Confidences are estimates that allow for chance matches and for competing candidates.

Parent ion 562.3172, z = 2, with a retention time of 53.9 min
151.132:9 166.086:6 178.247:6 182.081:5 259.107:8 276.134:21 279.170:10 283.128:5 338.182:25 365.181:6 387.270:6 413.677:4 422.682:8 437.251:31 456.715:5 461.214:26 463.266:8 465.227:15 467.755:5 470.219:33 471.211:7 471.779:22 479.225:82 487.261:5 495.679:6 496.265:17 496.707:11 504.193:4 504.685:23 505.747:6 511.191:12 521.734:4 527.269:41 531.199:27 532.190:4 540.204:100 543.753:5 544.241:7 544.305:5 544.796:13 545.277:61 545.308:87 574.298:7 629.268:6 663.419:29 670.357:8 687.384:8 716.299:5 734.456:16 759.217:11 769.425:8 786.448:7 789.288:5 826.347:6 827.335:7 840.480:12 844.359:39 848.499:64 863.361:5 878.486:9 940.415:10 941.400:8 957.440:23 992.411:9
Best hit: FQNALIVRY - possible, 60% or FQNALLVRY - unlikely, 35%
I/L variants: identical fragment masses.
Observed mass: 1122.620 Da
What each peak is for the leading candidate: 182.081 = y1 | 259.107 = b2-NH3 | 276.134 = b2 | 338.182 = y2 | 437.251 = y3 | 461.214 = b4 | 463.266 = b8-NH3^2+ | 471.779 = b8^2+ | 574.298 = b5 | 663.419 = y5 | 670.357 = b6-NH3 | 687.384 = b6 | 734.456 = y6 | 769.425 = b7-NH3 | 786.448 = b7 | 848.499 = y7
Probable second peptide in the scan: QHDFTSQIF (2+, m/z 561.77): 166.086 = y1 | 279.170 = y2 | 629.268 = b5 | 716.299 = b6 | 844.359 = b7 | 957.440 = b8

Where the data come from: Sample from Homo sapiens. Conditions of this sample: material: CD34-enriched hematopoietic progenitor cells from mobilized blood; clinical group: benign (no hematological malignancy); extract: HLA class I peptides (W6/32 immunoaffinity); method: nano-LC-MS/MS, Orbitrap Fusion Lumos, CID, positive. Sample preparation did not include digestion with a protease. Frag. method: CID.